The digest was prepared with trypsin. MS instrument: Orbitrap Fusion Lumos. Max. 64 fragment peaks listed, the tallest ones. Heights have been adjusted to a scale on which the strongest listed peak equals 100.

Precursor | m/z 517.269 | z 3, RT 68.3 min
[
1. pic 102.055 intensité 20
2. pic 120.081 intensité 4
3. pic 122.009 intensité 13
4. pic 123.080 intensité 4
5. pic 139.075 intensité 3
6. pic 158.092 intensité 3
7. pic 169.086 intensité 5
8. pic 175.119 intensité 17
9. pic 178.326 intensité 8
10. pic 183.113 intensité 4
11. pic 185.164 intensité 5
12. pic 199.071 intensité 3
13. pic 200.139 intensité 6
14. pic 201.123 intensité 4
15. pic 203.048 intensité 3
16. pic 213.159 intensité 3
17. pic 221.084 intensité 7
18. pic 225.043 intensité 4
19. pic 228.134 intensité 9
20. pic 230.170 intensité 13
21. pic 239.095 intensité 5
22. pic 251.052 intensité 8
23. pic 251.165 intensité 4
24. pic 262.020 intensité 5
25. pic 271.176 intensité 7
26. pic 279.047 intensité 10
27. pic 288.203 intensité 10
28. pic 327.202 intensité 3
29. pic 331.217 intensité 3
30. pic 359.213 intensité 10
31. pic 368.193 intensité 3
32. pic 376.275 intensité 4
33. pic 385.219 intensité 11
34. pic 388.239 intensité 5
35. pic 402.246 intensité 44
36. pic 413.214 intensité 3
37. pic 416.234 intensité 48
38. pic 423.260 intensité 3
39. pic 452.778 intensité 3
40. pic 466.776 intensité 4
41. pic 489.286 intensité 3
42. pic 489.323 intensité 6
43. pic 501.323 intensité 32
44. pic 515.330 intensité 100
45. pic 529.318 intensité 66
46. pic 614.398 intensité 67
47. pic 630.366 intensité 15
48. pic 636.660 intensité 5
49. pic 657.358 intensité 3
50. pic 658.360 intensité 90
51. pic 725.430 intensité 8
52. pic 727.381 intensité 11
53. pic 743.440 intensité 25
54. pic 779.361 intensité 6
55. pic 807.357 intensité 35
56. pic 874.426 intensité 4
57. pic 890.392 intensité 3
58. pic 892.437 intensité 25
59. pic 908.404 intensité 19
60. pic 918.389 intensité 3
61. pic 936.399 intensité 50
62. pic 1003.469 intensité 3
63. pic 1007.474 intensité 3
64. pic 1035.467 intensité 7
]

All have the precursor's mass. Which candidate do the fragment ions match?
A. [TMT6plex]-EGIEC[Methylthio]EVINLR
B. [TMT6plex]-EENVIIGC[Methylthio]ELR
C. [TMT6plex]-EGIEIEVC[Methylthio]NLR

Select A ([TMT6plex]-EGIEC[Methylthio]EVINLR). Ion types: b and y; matched: 14 for A, 3 for B and 9 for C.

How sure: 99%
Interpreted peaks:
* 102.055 = immonium E
* 158.092 = y1-NH3
* 175.119 = y1
* 185.164 = int(VI-CO)
* 200.139 = int(IN-CO)
* 213.159 = int(VI)
* 228.134 = int(IN)
* 230.170 = tag ion
* 251.052 = int(EC[Methylthio]-CO)
* 271.176 = y2-NH3
* 279.047 = int(EC[Methylthio])
* 288.203 = y2
* 327.202 = int(VIN)
* 331.217 = a1
* 359.213 = b1
* 385.219 = y3-NH3
* 388.239 = a2
* 402.246 = y3
* 416.234 = b2
* 501.323 = a3
* 515.330 = y4
* 529.318 = b3
* 614.398 = y5
* 630.366 = a4
* 658.360 = b4
* 725.430 = y6-H2O
* 743.440 = y6
* 779.361 = a5
* 807.357 = b5
* 874.426 = y7-H2O
* 892.437 = y7
* 908.404 = a6
* 918.389 = b6-H2O
* 936.399 = b6
* 1003.469 = y8-H2O
* 1007.474 = a7
* 1035.467 = b7